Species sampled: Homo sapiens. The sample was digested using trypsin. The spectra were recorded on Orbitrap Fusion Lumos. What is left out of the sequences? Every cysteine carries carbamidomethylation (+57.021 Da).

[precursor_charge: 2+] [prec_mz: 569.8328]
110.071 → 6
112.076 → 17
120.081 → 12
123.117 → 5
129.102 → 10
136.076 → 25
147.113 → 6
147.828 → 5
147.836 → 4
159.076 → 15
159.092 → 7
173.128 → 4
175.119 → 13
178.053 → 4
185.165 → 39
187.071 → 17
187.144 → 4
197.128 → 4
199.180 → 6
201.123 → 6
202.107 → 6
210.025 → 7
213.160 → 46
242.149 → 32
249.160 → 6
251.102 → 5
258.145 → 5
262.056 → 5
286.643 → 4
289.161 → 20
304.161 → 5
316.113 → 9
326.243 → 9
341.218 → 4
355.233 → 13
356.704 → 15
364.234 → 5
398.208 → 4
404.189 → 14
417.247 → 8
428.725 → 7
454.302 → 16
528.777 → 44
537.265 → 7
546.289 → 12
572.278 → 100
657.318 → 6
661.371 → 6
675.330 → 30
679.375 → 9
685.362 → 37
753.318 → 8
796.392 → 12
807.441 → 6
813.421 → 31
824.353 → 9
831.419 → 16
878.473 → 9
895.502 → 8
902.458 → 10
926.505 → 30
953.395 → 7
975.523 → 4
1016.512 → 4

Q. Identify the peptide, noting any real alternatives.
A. VIIQLPAN(deam)GGR [secure, 99%]

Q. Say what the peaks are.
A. 175.119 [y1], 289.161 [y3], 404.189 [y4], 572.278 [y6], 286.643 [y6++], 685.362 [y7], 813.421 [y8], 926.505 [y9], 213.160 [b2], 326.243 [b3], 454.302 [b4], 796.392 [y8-NH3], 185.165 [a2], 159.076 [internal AN(deam)-CO], 187.071 [internal AN(deam)], 242.149 [internal IQ], 355.233 [internal IIQ]

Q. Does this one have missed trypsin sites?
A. None.

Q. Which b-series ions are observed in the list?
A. b2, b3 and b4.

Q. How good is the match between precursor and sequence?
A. The calculated m/z equals 569.8326; accordingly, the error equals +0.4 ppm.